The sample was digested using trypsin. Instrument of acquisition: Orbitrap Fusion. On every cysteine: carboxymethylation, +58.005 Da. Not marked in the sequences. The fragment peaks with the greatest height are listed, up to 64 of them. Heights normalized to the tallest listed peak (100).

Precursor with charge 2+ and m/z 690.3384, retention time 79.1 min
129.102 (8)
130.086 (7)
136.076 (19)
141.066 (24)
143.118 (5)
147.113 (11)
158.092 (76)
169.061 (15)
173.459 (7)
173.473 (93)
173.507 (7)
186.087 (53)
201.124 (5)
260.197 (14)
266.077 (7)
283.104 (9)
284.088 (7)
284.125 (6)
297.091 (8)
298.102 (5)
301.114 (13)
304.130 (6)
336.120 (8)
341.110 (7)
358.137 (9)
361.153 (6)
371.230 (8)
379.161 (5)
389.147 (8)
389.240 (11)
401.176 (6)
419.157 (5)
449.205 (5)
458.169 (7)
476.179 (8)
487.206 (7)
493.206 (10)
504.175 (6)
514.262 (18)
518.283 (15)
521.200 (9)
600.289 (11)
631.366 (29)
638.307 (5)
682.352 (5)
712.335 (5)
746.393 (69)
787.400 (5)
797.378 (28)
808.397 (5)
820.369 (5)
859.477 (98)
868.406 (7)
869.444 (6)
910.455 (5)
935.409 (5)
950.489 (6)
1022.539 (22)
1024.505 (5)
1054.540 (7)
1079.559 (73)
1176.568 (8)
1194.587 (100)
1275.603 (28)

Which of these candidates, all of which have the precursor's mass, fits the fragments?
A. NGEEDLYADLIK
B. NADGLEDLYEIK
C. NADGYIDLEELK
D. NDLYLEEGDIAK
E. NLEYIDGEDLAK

Option C, NADGYIDLEELK. Tally of matched b and y ions: 4 for A, 9 for B, 14 for C, 1 for D and 1 for E.

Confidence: confident, 99%
Peak annotations:
y10 1194.587
y7 859.477
a2 158.092
y9 1079.559
y6 746.393
b2 186.087
y5 631.366
y8 1022.539
Imm-Y 136.076
y4 518.283
b2-NH3 169.061
y2 260.197
b3 301.114
y1 147.113
y3 389.240
a5 493.206
b3-H2O 283.104
b4 358.137
b5 521.200
internal-DGY 336.120
y3-H2O 371.230
y10-H2O 1176.568
y1-H2O 129.102
b3-NH3 284.088
internal-DLEE 487.206
b4-NH3 341.110
y1-NH3 130.086
b5-NH3 504.175
internal-DGYI 449.205